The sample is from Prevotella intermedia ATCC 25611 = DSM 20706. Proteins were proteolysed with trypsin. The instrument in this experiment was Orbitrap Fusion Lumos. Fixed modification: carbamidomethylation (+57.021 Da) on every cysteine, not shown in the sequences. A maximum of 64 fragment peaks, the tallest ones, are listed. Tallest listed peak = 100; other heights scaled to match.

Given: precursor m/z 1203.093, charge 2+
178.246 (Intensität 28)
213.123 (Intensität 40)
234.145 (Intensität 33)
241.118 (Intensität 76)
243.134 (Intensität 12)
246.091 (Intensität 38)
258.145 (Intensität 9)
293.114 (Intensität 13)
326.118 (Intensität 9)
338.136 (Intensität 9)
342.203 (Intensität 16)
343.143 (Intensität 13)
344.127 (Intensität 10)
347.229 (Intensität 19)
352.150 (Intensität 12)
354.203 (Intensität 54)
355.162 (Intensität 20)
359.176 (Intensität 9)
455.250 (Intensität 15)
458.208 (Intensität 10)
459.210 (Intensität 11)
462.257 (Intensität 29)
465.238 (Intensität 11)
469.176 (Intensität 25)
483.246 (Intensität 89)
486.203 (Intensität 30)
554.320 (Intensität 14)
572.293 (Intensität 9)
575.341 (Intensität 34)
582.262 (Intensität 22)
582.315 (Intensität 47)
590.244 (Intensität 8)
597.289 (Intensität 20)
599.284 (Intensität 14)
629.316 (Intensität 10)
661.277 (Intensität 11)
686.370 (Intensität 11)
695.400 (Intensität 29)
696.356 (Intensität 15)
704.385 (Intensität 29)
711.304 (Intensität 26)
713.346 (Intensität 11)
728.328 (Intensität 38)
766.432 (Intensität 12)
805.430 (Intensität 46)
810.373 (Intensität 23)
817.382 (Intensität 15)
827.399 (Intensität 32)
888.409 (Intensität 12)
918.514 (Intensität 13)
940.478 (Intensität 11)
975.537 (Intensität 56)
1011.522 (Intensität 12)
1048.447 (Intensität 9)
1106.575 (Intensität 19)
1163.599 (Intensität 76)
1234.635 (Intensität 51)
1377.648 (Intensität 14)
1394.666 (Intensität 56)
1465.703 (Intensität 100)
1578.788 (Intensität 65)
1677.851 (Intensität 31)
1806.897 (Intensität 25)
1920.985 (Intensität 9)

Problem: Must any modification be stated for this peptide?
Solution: Yes. Modification(s): methylation on E4.

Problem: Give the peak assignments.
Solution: 234.15 = y2; 347.23 = y3; 462.26 = y4; 575.34 = y5; 704.39 = y6; 805.43 = y7; 918.51 = y8; 975.54 = y9; 1106.58 = y10; 1163.60 = y11; 1234.64 = y12; 1394.67 = y13; 1465.70 = y14; 1578.79 = y15; 1677.85 = y16; 1806.90 = y17; 246.09 = b2; 343.14 = b3; 486.20 = b4; 599.28 = b5; 728.33 = b6; 827.40 = b7; 940.48 = b8; 1011.52 = b9; 686.37 = y6-H2O; 1377.65 = y13-NH3; 326.12 = b3-NH3; 469.18 = b4-NH3; 582.26 = b5-NH3; 711.30 = b6-NH3; 810.37 = b7-NH3; 458.21 = a4; 213.12 = internal-PE(+14.02)-CO; 241.12 = internal-PE(+14.02); 243.13 = internal-LE; 342.20 = internal-LEV; 354.20 = internal-PE(+14.02)L; 355.16 = internal-NPE(+14.02); 359.18 = internal-GMGL; 459.21 = internal-TELD; 483.25 = internal-PE(+14.02)LE; 582.32 = internal-PE(+14.02)LEV; 695.40 = internal-PE(+14.02)LEVL

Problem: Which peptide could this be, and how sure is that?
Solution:
- MNPE(+14.02)LEVLACAGMGLTELDLSK (fairly confident, 90%)

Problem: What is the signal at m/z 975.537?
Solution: That's y9 at m/z 975.537, in other words the last 9 residues (GLTELDLSK), charge 1+.

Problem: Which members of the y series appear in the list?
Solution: y2, y3, y4, y5, y6, y7, y8, y9, y10, y11, y12, y13, y14, y15, y16 and y17.